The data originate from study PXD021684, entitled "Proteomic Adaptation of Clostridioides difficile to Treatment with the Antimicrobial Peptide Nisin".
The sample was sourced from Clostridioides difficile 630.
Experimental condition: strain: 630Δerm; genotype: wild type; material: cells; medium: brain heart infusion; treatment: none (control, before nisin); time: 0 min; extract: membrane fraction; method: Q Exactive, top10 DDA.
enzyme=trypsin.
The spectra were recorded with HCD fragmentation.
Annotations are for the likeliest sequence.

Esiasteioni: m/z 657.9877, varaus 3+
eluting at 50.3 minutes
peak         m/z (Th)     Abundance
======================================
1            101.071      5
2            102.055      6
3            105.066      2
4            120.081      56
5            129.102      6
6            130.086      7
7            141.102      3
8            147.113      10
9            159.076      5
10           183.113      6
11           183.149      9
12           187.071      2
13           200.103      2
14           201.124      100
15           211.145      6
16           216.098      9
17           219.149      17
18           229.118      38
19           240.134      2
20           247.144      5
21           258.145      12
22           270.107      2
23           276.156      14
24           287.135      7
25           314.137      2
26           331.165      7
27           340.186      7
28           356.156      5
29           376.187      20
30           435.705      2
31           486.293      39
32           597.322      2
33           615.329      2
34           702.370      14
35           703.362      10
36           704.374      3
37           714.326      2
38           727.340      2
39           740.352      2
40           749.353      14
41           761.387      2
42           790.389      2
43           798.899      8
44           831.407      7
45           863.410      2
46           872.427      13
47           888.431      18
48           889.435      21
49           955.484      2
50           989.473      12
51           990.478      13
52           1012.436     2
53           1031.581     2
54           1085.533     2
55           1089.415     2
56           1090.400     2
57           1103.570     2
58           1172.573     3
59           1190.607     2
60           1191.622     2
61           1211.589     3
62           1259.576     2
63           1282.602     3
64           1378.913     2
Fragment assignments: none
Leading candidate: none found